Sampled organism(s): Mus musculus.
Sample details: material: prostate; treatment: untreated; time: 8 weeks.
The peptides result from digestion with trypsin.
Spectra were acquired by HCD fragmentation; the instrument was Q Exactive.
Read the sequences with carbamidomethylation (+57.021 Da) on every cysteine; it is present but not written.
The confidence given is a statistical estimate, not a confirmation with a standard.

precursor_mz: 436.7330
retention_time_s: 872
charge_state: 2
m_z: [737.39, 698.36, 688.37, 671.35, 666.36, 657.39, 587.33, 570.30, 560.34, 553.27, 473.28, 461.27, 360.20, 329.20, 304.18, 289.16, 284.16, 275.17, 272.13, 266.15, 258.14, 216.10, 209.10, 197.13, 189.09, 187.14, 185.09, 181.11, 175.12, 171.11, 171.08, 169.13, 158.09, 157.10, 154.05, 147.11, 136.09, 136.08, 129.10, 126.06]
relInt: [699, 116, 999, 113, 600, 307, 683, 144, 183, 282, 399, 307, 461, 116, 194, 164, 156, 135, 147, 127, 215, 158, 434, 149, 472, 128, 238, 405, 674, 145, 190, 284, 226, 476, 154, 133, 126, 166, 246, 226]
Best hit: SPTNLANR (99%)
Molecular formula: C35H61N13O13; Share of listed intensity explained: 44%; Bonds covered: 6 of 7; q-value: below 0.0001; From protein: Basement membrane-specific heparan sulfate proteoglycan core protein (Hspg2, Q05793); Protein's organism: Mus musculus; Order not shown by the fragments: S1-P2
Interpreted peaks:
157.10 → a2
158.09 → y1-NH3
175.12 → y1
185.09 → b2
216.10 → internal TN
258.14 → a3
272.13 → y2-NH3
289.16 → y2
360.20 → y3
473.28 → y4
570.30 → y5-NH3
587.33 → y5
671.35 → y6-NH3
688.37 → y6